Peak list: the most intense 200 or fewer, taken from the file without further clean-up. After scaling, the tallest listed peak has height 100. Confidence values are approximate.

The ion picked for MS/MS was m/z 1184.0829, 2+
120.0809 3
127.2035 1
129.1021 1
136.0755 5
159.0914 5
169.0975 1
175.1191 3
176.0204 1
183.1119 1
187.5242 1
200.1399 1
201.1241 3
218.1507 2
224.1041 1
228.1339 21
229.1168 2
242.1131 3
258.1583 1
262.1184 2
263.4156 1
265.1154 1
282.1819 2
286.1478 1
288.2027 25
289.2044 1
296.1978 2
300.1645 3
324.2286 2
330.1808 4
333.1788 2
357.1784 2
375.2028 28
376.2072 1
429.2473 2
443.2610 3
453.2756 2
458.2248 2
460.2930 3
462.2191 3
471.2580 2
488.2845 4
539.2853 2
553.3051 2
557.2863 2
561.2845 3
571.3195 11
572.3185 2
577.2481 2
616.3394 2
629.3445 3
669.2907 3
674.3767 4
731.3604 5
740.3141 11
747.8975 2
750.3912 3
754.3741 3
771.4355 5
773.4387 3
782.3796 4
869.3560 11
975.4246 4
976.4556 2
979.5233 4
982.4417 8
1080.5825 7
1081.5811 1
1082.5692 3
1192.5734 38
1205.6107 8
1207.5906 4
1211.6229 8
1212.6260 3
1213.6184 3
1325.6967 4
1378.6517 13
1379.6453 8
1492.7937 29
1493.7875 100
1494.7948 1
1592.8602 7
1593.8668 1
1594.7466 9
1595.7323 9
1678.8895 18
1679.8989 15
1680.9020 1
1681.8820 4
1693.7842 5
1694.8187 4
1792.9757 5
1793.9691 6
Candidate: LNFLWVTDWPLLEYDEDAK (0.99)
Modifications: none
Chemical formula: C113H159N23O33
Mass error: +1.8 ppm
Bonds covered: 14 of 18
From protein: Aspartate--tRNA ligase (aspS, P67014)
Position in protein: 427-445
Organism: Staphylococcus aureus
Precursor neutral mass: 2366.151 Da
Order not fixed by the main ion series: L1-N2, T7-D8, P10-L11, A18-K19
Matched peaks: 120.0809 = Imm-F | 129.1021 = y1-H2O | 136.0755 = Imm-Y | 159.0914 = Imm-W | 200.1399 = a2 | 201.1241 = y2-NH3 | 218.1507 = y2 | 228.1339 = b2 | 324.2286 = internal-PLL | 333.1788 = y3 | 375.2028 = b3 | 376.2072 = b3 13C | 453.2756 = internal-PLLE | 460.2930 = a4 | 462.2191 = y4 | 471.2580 = b4-NH3 | 488.2845 = b4 | 561.2845 = internal-NFLW | 577.2481 = y5 | 616.3394 = internal-PLLEY | 674.3767 = b5 | 731.3604 = internal-PLLEYD | 740.3141 = y6 | 773.4387 = b6 | 869.3560 = y7 | 982.4417 = y8 | 1192.5734 = y10 | 1378.6517 = y11 | 1379.6453 = y11 13C | 1594.7466 = y13 | 1693.7842 = y14
Another precursor seems to contribute: ATSYYTLAESLGAVESLISVPALMTHASIPADIR/3 at m/z 1183.28, with 175.1191 = y1 | 288.2027 = y2 | 571.3195 = y5 | 771.4355 = y7 | 1080.5825 = y10 | 1211.6229 = y11 | 1492.7937 = y14 | 1678.8895 = y16

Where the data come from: The sample was obtained from Staphylococcus aureus. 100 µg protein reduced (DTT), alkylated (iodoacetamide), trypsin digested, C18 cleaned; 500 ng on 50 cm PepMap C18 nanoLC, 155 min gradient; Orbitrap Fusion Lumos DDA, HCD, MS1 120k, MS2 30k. Proteins were proteolysed with trypsin. Run on Orbitrap Fusion Lumos.